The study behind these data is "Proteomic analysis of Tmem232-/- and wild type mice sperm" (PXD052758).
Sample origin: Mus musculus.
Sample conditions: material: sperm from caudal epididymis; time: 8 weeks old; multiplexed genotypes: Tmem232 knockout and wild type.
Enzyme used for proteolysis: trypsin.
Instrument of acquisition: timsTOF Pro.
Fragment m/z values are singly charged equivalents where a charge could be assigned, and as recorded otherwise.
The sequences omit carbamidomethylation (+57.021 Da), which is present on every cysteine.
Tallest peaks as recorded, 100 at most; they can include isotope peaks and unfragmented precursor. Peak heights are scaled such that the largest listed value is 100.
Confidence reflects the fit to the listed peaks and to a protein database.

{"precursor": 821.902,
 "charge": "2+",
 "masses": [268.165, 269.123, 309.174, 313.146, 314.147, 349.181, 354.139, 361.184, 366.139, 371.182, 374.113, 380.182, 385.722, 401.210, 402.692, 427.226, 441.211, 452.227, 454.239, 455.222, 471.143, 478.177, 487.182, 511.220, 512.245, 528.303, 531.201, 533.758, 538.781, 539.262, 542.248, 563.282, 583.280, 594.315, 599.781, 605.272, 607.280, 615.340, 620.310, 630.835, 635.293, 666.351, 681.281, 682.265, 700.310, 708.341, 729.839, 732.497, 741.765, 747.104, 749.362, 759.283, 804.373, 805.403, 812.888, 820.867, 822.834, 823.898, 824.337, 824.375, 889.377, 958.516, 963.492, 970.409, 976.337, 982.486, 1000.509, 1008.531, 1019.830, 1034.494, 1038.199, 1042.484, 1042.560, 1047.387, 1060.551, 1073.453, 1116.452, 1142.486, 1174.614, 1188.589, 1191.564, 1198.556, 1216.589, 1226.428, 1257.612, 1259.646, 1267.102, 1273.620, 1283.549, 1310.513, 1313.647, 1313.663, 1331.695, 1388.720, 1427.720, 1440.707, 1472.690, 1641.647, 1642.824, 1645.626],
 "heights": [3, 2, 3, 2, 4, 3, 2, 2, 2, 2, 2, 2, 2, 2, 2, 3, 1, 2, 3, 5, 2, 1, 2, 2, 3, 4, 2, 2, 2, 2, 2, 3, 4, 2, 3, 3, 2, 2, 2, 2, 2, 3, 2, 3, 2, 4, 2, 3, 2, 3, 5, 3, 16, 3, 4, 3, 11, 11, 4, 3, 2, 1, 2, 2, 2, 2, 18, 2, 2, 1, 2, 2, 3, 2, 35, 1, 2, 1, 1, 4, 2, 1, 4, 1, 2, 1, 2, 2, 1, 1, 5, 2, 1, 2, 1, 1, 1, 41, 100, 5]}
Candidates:
1. LDTPSEPVPSSSSSPR: fairly high
PTMs: none
Calculated mass: 1641.7846 Da
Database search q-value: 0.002
Protein match: Sperm-associated antigen 8 (Spag8, Q3V0Q6)
Residues: 24-39
Protein's organism: Mus musculus
Observed mass: 1641.789 Da
Stretches of unproven order: L1-T3, S5-E6, P9-S10, S11-R16
Annotation:
ion	m/z
y8++	402.692
b4	427.226
y9++	452.227
y12-H2O++	599.781
y6	620.310
y8	804.373
parent-H2O++	812.888
y10-H2O	982.486
y10	1000.509
y12-H2O	1198.556
y12	1216.589
y13	1313.647